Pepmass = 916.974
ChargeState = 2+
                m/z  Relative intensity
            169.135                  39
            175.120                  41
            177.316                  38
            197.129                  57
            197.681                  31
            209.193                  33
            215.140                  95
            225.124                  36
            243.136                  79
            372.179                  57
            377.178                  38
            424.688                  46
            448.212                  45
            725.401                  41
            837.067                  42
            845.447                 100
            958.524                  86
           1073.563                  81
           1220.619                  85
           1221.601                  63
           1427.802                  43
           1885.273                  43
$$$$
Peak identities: 175.120: y1 +R, 377.178: y3 +SD, 448.212: y4 +A, 845.447: y8, 958.524: y9 +L, 1073.563: y10 +D, 1220.619: y11 +F, 243.136: b2 +EL, 372.179: b3 +E, 225.124: b2-H2O, 215.140: a2
Best hit: ELELQFDLGNLLASDR (99%)
Mods: none
Calculated mass: 1831.9316 Da
Explained intensity: 61%
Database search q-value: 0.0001
Protein match: Ribosome biogenesis regulatory protein homolog (RRS1, Q15050)
Taxon: Homo sapiens
Neutral mass: 1831.933 Da

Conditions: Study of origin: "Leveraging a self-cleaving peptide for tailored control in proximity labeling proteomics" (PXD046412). The sample was prepared from Homo sapiens. The study tests a T2A self-cleaving peptide and a non-cleavable mutant as matched controls for TurboID proximity labeling, so that the protein of interest is present in both experimental and control setups. It is applied to find interactors of the glucocorticoid receptor and the SARS-CoV-2 nucleocapsid and NSP7 proteins in doxycycline-inducible human cells. Experimental condition: material: cells; extract: streptavidin pull-down of biotinylated proteins. Proteins were cut into peptides with trypsin. Measured on Q Exactive HF. Charge deconvolution was applied to those fragments whose charge was readable.